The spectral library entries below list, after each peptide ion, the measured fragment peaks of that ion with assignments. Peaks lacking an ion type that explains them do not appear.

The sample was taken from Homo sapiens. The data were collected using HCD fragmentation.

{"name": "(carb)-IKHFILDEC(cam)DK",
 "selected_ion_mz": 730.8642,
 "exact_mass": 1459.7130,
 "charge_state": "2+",
 "mz": [1176.536,1039.474,892.407,779.321,722.347,666.234,652.814,588.771,569.315,551.212,533.205,422.251,422.169,405.225,285.191,285.135,268.165,262.138,257.139,147.113,130.086,129.102,120.081,110.072],
 "intensity": [57,67,59,53,26,30,14,100,12,32,13,27,26,28,27,35,11,18,23,30,19,63,16,84],
 "ann": ["y9+","y8+","y7+","y6+","prec-NH3++","y5+","y10++","y9++","b4+","y4+","y4-H2O+","b3+","y3+","b3-NH3+","b2+","int(HF)","b2-NH3+","y2+","int(HF-CO)","y1+","y1-NH3+","a1+","imm F","imm H"]}
Estimated confidence: 99%

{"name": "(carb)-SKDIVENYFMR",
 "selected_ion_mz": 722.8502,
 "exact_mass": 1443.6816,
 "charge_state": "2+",
 "mz": [1186.558,1071.529,958.444,859.375,730.332,616.294,487.249,470.225,459.254,453.225,374.167,357.140,306.159,259.140,242.114,229.117,201.123,175.119,136.075,120.081],
 "intensity": [89,36,100,76,31,13,11,13,9,17,54,76,8,33,29,13,21,30,16,37],
 "ann": ["y9+","y8+","y7+","y6+","y5+","y4+","b4+","b4-NH3+","a4+","y3+","b3+","b3-NH3+","y2+","b2+","b2-NH3+","int(DI)","int(DI-CO)","y1+","imm Y","imm F"]}
Estimated confidence: 99%